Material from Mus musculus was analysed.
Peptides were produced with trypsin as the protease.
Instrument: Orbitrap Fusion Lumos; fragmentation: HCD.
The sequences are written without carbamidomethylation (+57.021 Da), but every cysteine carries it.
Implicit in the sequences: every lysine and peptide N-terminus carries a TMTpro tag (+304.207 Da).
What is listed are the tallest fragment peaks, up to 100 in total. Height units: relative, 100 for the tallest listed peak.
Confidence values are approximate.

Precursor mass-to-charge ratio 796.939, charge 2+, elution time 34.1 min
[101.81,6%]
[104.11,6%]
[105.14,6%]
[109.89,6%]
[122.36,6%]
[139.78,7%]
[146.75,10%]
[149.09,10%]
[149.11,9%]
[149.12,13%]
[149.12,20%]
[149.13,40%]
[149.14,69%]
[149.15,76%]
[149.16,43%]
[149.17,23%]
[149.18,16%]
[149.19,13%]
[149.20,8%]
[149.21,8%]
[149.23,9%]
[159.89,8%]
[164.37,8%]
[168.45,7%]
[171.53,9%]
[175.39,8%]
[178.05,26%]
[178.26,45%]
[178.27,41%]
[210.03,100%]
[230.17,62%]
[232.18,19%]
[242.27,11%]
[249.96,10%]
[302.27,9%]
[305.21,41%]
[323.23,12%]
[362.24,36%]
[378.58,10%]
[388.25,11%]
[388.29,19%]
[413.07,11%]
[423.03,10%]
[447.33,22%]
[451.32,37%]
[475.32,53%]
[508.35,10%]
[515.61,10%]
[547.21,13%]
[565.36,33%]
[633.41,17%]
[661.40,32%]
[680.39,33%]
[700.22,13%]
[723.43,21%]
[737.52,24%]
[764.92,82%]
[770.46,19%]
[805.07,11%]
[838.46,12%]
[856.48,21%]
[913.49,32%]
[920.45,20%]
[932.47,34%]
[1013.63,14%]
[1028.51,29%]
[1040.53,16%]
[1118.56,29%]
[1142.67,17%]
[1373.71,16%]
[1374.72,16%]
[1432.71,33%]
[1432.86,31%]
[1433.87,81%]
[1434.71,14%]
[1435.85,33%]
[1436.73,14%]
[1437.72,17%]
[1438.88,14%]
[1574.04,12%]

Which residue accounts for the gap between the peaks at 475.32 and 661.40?
Peak-to-peak difference 186.08; matches tryptophan (W), residue mass 186.08.

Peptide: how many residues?
Its length is 8 residues.

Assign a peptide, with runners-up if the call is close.
GIWHN[Deamidated]DNK - near certain

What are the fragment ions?
y1 (451.32); y2 (565.36); y3 (680.39); y5 (932.47); y6 (1118.56); b1 (362.24); b2 (475.32); b3 (661.40); b5 (913.49); b6 (1028.51); a2 (447.33); a3 (633.41); tag ion (305.21)

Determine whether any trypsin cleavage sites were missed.
There are none.